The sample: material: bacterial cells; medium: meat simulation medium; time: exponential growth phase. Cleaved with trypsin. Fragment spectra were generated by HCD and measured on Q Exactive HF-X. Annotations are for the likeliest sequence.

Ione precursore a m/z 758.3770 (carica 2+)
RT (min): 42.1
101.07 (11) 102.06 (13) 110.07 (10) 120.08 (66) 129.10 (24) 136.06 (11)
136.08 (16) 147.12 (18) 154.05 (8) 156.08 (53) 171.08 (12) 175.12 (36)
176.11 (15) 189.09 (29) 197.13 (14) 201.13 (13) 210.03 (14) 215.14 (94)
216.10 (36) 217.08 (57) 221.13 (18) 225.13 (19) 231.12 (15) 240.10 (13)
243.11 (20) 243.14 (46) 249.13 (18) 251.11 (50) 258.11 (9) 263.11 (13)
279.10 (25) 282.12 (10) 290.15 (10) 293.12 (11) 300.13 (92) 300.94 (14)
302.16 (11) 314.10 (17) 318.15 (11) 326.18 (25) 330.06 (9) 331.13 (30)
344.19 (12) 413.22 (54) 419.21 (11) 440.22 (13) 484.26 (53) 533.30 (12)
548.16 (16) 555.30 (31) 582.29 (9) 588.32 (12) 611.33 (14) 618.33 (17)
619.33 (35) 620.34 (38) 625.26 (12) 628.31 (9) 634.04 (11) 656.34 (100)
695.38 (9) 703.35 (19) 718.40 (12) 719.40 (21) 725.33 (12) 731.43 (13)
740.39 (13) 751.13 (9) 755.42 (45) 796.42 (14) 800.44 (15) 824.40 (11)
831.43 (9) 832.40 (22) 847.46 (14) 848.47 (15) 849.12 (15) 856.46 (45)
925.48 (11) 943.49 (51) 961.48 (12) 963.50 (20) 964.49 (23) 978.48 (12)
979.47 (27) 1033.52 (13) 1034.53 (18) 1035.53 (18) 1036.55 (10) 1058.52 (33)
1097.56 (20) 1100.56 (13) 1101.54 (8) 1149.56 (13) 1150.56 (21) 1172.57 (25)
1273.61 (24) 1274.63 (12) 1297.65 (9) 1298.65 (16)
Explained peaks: y1 +H at 156.08, y2 +S at 243.11, y3 +G at 300.13, y4 +I at 413.22, y5 +A at 484.26, y6 +A at 555.30, y7 +T at 656.34, y8 +V at 755.42, y9 +T at 856.46, y10 +S at 943.49, y11 +D at 1058.52, y12 +N at 1172.57, y13 +T at 1273.61, b2 +EL at 243.14, b3 +T at 344.19, y3-18 at 282.12, y10-18 at 925.48, y13-18^2 at 628.31, b2-18 at 225.13, b3-18 at 326.18, b4-18 at 440.22, a1 at 102.06, a2 at 215.14, int(TND) at 331.13, H immonium at 110.07
Proposed peptide: ELTNDSTVTAAIGSH
Confidence: 99%
Modified residues: none | Elemental formula: C62H102N18O26 | Monoisotopic mass: 1514.7213 Da | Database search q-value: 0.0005 | Protein match: Glutamine synthetase (glnA, A0AB35FXQ4) | Protein positions: 402-416 | Protein's organism: Leuconostoc gelidum | Precursor neutral mass: 1514.739 Da | Cleavage: one end was not made by the enzyme